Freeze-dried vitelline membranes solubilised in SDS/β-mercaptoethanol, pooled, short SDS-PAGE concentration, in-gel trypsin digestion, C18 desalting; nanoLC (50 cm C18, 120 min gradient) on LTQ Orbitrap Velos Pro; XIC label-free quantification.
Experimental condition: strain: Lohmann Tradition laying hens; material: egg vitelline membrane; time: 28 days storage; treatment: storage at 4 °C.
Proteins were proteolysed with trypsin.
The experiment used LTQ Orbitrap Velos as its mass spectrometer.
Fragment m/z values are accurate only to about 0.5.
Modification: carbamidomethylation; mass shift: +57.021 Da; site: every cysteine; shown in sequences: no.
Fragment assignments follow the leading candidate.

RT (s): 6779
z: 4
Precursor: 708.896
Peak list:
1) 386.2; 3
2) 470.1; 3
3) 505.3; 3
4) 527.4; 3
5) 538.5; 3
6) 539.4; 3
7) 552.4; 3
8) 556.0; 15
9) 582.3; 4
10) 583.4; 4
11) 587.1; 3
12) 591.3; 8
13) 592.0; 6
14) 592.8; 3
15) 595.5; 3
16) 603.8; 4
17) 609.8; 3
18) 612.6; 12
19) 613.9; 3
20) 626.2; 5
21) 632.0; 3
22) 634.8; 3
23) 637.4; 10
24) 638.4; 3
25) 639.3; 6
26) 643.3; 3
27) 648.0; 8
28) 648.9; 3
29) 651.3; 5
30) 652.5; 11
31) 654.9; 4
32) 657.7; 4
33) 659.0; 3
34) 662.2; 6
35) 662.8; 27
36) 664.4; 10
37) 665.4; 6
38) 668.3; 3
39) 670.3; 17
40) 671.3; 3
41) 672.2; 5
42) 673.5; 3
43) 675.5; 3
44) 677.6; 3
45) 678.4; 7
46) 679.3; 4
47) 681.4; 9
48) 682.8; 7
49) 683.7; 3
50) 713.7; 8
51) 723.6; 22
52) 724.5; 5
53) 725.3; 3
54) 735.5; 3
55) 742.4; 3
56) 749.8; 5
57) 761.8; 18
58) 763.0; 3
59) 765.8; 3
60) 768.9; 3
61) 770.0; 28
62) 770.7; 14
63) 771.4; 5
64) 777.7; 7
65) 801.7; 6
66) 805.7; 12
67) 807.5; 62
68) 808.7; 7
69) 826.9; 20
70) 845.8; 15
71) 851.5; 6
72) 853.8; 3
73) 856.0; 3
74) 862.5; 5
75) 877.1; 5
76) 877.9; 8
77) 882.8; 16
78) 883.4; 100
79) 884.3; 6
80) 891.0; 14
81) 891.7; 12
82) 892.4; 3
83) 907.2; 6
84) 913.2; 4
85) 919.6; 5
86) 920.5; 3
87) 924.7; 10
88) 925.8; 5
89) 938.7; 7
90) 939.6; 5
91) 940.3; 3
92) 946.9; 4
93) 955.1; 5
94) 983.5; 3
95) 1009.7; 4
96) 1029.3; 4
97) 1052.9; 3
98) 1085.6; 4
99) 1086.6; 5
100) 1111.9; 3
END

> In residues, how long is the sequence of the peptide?
It contains 25 residues.

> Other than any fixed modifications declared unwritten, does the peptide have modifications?
No, nothing to report.

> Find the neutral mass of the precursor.
2831.555 Da, i.e. (m/z − 1.00728) × 4.

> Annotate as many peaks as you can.
652.5 is y5 | 723.6 is y6 +A | 851.5 is y7 +K | 938.7 is y8 +S | 1009.7 is y9 +A | 556.0 is y10(2+) +T | 612.6 is y11(2+) +I | 670.3 is y12(2+) +D | 713.7 is y13(2+) +S | 770.0 is y14(2+) +L | 826.9 is y15(2+) +L | 891.0 is y16(2+) +E | 637.4 is y17(3+) +K | 807.5 is y21(3+) | 664.4 is b6 | 924.7 is b8 +LF | 648.0 is b11(2+) +KEL | 805.7 is b14(2+) +LSD | 761.8 is y20(3+) or y14-NH3(2+) | 665.4 is b6 13C | 724.5 is y6 13C | 925.8 is b8 13C | 939.6 is y8 13C

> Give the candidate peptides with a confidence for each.
SVNIHLLFKELLSDITASKANYSLR
Posterior probability: 0.99
Could also be: none